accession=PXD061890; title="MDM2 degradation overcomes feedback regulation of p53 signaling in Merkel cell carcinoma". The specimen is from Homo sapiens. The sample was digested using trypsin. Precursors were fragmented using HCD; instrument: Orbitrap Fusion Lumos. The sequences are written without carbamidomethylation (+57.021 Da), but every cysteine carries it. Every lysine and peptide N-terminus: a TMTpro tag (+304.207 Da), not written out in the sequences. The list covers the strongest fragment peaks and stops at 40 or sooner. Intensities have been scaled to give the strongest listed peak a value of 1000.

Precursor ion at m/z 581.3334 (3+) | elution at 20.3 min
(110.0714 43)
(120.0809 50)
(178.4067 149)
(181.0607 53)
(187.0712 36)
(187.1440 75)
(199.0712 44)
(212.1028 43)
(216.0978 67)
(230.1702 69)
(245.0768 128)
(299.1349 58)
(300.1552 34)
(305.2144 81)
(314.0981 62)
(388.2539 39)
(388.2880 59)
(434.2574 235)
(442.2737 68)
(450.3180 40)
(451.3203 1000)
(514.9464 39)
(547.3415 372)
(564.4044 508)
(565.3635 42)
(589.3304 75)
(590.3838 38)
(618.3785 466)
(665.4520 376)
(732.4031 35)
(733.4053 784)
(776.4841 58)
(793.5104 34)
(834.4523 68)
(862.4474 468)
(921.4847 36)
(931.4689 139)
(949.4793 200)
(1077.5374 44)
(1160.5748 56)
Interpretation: ELADESQTLK
ID confidence: 0.99
Modifications: only the fixed ones
Error: +1.7 ppm
Backbone bonds with an ion: 9 of 9
Source protein: NSFL1 cofactor p47 (NSFL1C, Q9UNZ2)
Observed mass: 1740.978 Da
Order taken from the database: none
Explained peaks:
451.3203 → y1
564.4044 → y2
665.4520 → y3
793.5104 → y4
434.2574 → b1
547.3415 → b2
618.3785 → b3
733.4053 → b4
862.4474 → b5
949.4793 → b6
1077.5374 → b7
776.4841 → y4-NH3
388.2539 → y4-H2O++
931.4689 → b6-H2O
1160.5748 → b8-H2O
590.3838 → a3
834.4523 → a5
921.4847 → a6
187.0712 → int(AD)
216.0978 → int(SQ)
245.0768 → int(DE)
300.1552 → int(LAD)
305.2144 → cleaved tag